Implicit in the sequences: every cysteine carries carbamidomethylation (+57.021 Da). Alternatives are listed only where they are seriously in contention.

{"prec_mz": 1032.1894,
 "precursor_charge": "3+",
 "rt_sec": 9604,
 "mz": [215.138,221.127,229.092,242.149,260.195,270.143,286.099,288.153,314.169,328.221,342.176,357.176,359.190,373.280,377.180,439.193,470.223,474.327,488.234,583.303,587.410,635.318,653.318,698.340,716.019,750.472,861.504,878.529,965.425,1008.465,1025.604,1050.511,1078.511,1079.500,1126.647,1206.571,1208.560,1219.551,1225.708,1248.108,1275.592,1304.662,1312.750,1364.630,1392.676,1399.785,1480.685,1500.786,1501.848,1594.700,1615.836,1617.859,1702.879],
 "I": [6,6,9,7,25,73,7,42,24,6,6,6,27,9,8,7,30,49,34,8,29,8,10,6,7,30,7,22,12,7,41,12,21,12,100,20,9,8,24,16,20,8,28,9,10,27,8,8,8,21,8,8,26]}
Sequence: SSIAELNNNIQSVSDTSSVTFQYLTLLK plus a sodium ion in place of a proton (+21.982 Da), site not determined
Probability correct: 0.90
Interpreted peaks: 215.138 = int LT | 229.092 = int NN | 242.149 = int IQ | 260.195 = y2 | 270.143 = b3-H2O | 288.153 = b3 | 328.221 = int LTL | 342.176 = int LNN | 359.190 = b4 | 373.280 = y3 | 377.180 = int TFQ | 439.193 = int FQY | 474.327 = y4 | 587.410 = y5 | 750.472 = y6 | 861.504 = y7-NH3 | 878.529 = y7 | 965.425 = b9 | 1025.604 = y8 | 1050.511 = a10 | 1078.511 = b10 | 1126.647 = y9 | 1206.571 = b11 | 1225.708 = y10 | 1275.592 = b12-H2O | 1312.750 = y11 | 1392.676 = b13 | 1399.785 = y12 | 1615.836 = y14 | 1702.879 = y15

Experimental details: Enzyme: trypsin. Data were collected on Q Exactive Plus.